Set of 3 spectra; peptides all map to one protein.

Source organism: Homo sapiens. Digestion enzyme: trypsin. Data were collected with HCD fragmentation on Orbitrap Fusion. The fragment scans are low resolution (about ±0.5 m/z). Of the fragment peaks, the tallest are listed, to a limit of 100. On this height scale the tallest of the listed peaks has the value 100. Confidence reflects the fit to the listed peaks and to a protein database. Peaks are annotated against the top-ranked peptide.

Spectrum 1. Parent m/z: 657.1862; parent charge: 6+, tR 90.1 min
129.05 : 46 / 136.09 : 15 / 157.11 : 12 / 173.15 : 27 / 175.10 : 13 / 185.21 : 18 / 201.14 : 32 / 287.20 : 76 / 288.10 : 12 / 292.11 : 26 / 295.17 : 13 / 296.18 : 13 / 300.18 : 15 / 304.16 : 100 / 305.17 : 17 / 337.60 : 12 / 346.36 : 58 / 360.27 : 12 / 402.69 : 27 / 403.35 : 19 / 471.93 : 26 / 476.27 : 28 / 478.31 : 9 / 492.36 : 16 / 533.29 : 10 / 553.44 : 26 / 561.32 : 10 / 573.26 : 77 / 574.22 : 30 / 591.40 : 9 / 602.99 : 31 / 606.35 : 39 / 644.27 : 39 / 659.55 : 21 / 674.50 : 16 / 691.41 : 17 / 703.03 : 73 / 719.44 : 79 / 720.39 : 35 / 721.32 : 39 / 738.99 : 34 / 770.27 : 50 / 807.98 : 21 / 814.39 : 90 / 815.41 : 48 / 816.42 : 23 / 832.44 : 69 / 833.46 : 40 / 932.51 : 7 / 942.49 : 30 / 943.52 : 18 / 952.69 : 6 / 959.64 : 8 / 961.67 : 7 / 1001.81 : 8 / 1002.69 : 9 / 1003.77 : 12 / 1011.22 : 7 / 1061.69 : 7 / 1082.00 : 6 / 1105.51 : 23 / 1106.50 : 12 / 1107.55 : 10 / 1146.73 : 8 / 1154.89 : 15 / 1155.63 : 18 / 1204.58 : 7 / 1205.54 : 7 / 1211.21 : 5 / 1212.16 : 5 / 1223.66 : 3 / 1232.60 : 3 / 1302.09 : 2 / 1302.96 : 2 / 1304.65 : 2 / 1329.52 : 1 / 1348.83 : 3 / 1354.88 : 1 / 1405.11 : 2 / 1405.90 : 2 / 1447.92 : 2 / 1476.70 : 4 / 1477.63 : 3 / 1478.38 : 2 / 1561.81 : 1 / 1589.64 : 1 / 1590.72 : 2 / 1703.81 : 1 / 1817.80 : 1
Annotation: 129.05: b2, 136.09: imm. Y, 157.11: y1-H2O, 175.10: y1, 304.16: y2, 360.27: b7++, 471.93: y9++, 476.27: y4, 492.36: b5, 553.44: y10++, 573.26: y5, 574.22: y5 isotope, 602.99: y11++, 606.35: b6, 644.27: y6, 659.55: y12++, 674.50: b19+++, 691.41: a7, 703.03: y13++, 719.44: b7, 720.39: b7 isotope, 770.27: b22+++, 807.98: b23+++, 814.39: y8, 815.41: y8 isotope, 832.44: b8, 833.46: b8 isotope, 932.51: y26+++, 942.49: y9, 943.52: y9 isotope, 952.69: b18-H2O++, 959.64: y18++, 961.67: b18++, 1011.22: b19++, 1105.51: y10, 1106.50: y10 isotope, 1154.89: b22++ or b33+++, 1204.58: y11, 1205.54: y11 isotope, 1211.21: b23++, 1302.09: b25-H2O++
Interpretation: AGLLHNILPSQSTDLHHSVGTELLSLVYKGIAPGDER, 99%

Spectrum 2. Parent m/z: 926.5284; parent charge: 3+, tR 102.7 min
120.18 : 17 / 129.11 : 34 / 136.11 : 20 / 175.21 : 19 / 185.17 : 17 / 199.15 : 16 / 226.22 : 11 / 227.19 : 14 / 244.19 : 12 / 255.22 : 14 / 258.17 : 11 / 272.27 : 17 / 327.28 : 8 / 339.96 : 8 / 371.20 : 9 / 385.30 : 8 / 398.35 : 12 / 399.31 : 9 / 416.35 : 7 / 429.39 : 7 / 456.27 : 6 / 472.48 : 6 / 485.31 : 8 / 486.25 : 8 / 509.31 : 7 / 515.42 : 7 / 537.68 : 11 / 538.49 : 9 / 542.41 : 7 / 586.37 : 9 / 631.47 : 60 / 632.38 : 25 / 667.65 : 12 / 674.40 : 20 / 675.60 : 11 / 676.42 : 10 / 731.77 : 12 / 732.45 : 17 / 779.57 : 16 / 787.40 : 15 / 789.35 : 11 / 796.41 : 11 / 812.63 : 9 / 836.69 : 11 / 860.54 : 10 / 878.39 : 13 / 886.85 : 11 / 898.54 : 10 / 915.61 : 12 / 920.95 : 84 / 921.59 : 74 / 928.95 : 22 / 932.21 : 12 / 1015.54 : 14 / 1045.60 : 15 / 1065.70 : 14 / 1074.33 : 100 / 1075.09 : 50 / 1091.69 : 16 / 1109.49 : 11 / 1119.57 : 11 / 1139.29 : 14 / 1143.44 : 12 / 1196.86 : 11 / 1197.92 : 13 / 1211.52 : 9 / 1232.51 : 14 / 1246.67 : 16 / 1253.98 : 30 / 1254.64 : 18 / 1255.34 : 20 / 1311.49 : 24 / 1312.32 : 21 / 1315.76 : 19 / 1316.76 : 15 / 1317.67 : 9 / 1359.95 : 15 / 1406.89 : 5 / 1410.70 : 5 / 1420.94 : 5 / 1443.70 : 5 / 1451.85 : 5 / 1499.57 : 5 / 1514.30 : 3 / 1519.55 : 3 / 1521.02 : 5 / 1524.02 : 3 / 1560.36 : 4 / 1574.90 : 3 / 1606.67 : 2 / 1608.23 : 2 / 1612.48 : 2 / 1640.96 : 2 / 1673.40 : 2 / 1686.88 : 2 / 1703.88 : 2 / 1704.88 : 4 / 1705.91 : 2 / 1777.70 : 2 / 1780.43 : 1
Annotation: 120.18: imm. F, 129.11: a1, 175.21: y1, 255.22: y2-NH3, 272.27: y2, 385.30: y3, 515.42: y4-NH3, 631.47: y5, 632.38: y5 isotope, 674.40: b6, 731.77: b12++, 886.85: b15++, 920.95: prec-H2O+++, 1074.33: b18++, 1119.57: y9, 1211.52: y20++, 1253.98: b21++, 1254.64: y21++, 1311.49: y22++, 1315.76: y11, 1316.76: y11 isotope, 1443.70: y12, 1574.90: y13, 1703.88: y14
Interpretation: RLSFAVPFREMKPVIFLDVFLPR, 99%

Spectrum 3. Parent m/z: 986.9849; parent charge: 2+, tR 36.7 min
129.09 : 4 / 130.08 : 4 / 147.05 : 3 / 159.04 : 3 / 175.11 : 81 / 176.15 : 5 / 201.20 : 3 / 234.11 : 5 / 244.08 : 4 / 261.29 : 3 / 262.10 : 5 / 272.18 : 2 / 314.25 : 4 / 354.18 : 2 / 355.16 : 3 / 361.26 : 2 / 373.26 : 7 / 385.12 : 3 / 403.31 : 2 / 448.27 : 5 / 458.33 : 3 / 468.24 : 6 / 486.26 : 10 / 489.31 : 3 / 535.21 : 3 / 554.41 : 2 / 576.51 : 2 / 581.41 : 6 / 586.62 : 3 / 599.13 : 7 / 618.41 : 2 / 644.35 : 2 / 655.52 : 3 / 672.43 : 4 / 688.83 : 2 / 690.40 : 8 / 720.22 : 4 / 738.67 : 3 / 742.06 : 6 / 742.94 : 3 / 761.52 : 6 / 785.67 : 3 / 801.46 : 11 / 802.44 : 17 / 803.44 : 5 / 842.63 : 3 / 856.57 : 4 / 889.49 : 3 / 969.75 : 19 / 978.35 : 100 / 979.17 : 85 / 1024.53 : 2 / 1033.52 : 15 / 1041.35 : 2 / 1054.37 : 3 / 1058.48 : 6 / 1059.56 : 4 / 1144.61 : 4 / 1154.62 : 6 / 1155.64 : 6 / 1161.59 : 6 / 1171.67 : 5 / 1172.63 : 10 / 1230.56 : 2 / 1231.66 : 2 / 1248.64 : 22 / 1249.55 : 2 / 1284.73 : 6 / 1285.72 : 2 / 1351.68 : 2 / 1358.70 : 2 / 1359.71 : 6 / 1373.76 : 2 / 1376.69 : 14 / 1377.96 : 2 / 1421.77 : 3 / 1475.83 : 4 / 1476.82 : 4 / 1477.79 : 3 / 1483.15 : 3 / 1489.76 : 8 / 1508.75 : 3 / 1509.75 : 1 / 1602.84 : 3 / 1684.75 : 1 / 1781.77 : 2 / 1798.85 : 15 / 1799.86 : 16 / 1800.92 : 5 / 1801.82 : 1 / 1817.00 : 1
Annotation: 159.04: imm. W, 175.11: y1, 234.11: a2, 244.08: b2-H2O, 262.10: b2, 272.18: y2-H2O, 385.12: y3-H2O, 403.31: y3, 448.27: b3, 458.33: y8++, 486.26: y4-H2O, 535.21: b4, 618.41: y5, 644.35: a5, 672.43: b5, 801.46: b6, 802.44: y7, 803.44: y7 isotope, 856.57: y14++, 978.35: prec-H2O++, 1058.48: b8, 1059.56: b8 isotope, 1155.64: y10-NH3, 1171.67: b9, 1172.63: y10, 1284.73: y11-NH3, 1285.72: y11-NH3 isotope, 1421.77: y12-NH3, 1508.75: y13-NH3, 1509.75: y13-NH3 isotope, 1781.77: b15-NH3, 1798.85: b15, 1799.86: b15 isotope
Interpretation: NFWSHETRLPSNTLDR, 99%

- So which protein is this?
  DNA-dependent protein kinase catalytic subunit (PRKDC, P78527).